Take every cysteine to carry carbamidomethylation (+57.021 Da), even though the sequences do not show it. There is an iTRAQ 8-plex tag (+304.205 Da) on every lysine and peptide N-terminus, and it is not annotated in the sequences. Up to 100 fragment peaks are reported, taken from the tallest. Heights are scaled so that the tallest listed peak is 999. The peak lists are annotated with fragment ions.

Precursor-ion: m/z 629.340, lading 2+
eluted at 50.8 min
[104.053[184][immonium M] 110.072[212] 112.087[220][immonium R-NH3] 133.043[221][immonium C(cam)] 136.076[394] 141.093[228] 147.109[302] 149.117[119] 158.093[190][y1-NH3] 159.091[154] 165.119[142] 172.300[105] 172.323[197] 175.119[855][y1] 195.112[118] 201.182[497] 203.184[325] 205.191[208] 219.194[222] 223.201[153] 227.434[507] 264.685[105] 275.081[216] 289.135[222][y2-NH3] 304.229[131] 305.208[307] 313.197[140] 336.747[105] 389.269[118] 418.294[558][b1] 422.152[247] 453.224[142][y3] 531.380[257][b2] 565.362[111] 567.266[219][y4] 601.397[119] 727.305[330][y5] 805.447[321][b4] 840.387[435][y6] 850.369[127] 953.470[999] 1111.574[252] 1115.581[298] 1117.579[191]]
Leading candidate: LLCNFMR [98%]
PTMs: only the fixed ones
Chemical formula: C48[13C]7H92N15[15N]O13S2
Share of listed intensity explained: 36%
Bond coverage: 5 of 6
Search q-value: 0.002
Organism: Capra hircus
Order not fixed by the main ion series: F5-M6

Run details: The biological source of the sample is Capra hircus. Experimental condition: strain: Anhui white goat; material: ovary; itraq mix: prepubertal and pubertal ovaries. Enzymatic digestion was performed using trypsin. MS/MS acquired on Q Exactive HF.